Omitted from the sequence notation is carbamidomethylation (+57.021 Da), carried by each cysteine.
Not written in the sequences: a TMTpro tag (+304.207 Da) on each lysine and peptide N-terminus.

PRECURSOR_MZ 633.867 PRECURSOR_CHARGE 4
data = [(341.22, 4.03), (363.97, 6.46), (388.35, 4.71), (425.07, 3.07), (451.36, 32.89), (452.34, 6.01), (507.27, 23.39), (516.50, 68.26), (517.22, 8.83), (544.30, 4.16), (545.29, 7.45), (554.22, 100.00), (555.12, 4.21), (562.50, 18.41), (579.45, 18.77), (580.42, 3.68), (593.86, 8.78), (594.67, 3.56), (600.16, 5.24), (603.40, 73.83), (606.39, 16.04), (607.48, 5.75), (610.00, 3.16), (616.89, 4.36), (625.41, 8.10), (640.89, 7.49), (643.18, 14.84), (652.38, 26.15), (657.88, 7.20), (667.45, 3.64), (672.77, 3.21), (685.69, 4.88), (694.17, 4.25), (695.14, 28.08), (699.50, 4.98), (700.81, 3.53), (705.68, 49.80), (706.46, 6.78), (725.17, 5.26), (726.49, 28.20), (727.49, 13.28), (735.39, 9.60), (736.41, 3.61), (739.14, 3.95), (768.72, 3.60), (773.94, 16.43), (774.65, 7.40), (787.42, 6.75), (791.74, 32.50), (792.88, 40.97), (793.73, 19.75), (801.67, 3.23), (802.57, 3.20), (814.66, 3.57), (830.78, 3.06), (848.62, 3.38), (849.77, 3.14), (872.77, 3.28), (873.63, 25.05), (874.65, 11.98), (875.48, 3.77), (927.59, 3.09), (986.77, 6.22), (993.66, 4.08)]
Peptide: DADEIKEHLFFQK, probability 0.99
Modified residues: only the fixed ones
Elemental formula: C98[13C]21H185N21[15N]6O32
Calculated mass: 2531.4206 Da
Matched intensity: 65%
Cleavages seen: 10 of 12
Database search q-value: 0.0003
Protein: Ribosomal protein S6 kinase alpha-5 (RPS6KA5, O75582)
Protein positions: 308-320
Protein's organism: Homo sapiens
Observed mass: 2531.439 Da
Order not fixed by the main ion series: D1-D3
Interpreted peaks: y1 451.36, y1 isotope 452.34, b8+++ 516.50, b9+++ 554.22, y2 579.45, y2 isotope 580.42, b10+++ 603.40, b3 606.39, b3 isotope 607.48, b6++ 640.89, y10+++ 643.18, b11+++ 652.38, b12+++ 695.14, b7++ 705.68, y3 726.49, y3 isotope 727.49, b4 735.39, b4 isotope 736.41, b8++ 773.94, b5 848.62, y4 873.63, y4 isotope 874.65, y5 986.77

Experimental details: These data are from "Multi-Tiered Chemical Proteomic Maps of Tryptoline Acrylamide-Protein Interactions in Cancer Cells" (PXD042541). Source organism: Homo sapiens. The sample: strain: Ramos; material: cells. Protein cleavage by trypsin. Fragmented using CID. Expect fragment mass errors of up to 0.5 m/z.